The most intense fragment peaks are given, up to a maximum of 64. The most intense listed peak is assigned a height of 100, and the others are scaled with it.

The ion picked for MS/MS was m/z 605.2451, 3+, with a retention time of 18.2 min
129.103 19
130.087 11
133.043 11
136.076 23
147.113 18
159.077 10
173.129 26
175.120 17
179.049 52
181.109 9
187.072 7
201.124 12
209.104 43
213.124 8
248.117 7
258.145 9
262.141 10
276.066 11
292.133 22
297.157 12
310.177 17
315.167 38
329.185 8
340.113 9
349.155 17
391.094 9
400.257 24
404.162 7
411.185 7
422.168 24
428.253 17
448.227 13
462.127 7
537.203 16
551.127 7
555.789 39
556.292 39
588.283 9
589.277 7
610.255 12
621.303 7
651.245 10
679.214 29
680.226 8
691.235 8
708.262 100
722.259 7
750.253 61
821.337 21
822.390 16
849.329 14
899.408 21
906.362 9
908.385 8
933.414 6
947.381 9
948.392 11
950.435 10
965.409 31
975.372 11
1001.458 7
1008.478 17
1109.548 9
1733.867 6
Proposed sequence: KC[Carbamidomethyl]DC[Carbamidomethyl]DAVGSLGNDC[Carbamidomethyl]DK
ID confidence: 99%
Mods: carbamidomethylation on C2, carbamidomethylation on C4 and carbamidomethylation on C14
Intensity explained: 48%
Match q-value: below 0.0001
Residues the ladder does not order: K1-D3, C4-D5
Fragment assignments:
* 129.103 = y1-H2O
* 130.087 = y1-NH3
* 133.043 = imm(C(cam))
* 147.113 = y1
* 258.145 = internal GSL
* 262.141 = y2
* 315.167 = internal AVGS
* 340.113 = b5²⁺
* 391.094 = internal DC[Carbamidomethyl]D
* 404.162 = b3
* 422.168 = y3
* 462.127 = internal DC[Carbamidomethyl]DA
* 537.203 = y4
* 551.127 = internal C[Carbamidomethyl]DC[Carbamidomethyl]D
* 651.245 = y5
* 679.214 = b5
* 691.235 = y6-NH3
* 708.262 = y6
* 722.259 = a6
* 750.253 = b6
* 821.337 = y7
* 849.329 = b7
* 906.362 = b8
* 908.385 = y8
* 947.381 = y9-H2O
* 948.392 = y9-H2O iso1
* 965.409 = y9
* 975.372 = b9-H2O

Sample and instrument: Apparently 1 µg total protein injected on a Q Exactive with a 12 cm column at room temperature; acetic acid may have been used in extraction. The protease here was trypsin. Peptides were fragmented with HCD.